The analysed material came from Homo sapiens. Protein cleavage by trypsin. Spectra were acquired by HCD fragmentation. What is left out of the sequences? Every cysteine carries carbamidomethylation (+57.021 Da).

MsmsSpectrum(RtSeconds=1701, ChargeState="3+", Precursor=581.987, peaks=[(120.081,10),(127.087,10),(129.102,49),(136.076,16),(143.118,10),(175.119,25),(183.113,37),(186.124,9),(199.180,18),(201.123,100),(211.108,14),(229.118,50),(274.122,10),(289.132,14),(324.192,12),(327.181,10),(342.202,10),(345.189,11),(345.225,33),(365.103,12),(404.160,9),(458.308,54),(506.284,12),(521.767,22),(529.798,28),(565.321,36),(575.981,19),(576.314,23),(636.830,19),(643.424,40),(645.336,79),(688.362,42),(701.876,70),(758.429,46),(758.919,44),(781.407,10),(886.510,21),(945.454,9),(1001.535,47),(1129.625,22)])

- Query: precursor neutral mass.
  Computed: 1742.939 Da. Method: (m/z − 1.00728) × 3.

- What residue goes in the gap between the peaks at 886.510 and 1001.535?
  For a gap of 115.025, the match is aspartate (D), with residue mass 115.027.

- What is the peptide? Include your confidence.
  EVILCKDQDGKIGLR (0.99)

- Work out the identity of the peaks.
  175.119  y1
186.124  int GK
201.123  a2
211.108  b2-H2O
229.118  b2
274.122  int LC
289.132  int CK
324.192  b3-H2O
342.202  b3
345.225  y3
404.160  int CKD
458.308  y4
565.321  y10 2+
575.981  p-H2O 3+
576.314  p-NH3 3+
643.424  y6
645.336  y11 2+
701.876  y12 2+
886.510  y8
1001.535  y9
1129.625  y10

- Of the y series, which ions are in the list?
  y1, y3, y4, y6, y8, y9, y10, y11 and y12.

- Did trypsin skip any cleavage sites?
  missed=2; after K6 and K11.

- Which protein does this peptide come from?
  Syntenin-1 (SDCBP, O00560), residues 114 to 128.